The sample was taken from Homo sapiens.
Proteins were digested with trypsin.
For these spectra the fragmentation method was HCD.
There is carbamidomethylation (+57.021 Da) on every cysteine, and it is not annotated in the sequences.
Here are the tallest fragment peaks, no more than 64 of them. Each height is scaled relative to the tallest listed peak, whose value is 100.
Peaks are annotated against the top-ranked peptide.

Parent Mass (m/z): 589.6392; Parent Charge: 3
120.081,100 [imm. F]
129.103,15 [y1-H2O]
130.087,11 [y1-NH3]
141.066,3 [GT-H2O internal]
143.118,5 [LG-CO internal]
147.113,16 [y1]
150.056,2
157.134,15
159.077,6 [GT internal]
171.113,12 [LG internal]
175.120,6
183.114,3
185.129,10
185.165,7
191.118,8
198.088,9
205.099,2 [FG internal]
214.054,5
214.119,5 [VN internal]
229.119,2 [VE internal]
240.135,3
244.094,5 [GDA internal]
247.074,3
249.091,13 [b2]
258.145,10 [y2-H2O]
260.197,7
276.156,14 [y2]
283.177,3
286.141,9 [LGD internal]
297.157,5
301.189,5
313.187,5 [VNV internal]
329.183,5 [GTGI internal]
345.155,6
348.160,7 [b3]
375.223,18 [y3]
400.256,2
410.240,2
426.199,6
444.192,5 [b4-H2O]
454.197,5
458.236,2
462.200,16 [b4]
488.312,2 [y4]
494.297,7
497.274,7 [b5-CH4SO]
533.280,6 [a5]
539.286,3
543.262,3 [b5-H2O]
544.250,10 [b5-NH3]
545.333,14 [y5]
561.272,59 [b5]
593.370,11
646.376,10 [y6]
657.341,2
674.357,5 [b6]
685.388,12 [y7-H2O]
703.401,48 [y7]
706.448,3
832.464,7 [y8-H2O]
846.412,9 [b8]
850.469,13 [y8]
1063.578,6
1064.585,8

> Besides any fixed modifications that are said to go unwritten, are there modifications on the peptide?
Yes. The peptide carries the following: oxidation on M2.

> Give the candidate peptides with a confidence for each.
#1 TM[Oxidation]VNVLGDAFGTGIVEK (confident, 99%)

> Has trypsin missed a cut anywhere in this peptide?
The peptide contains none.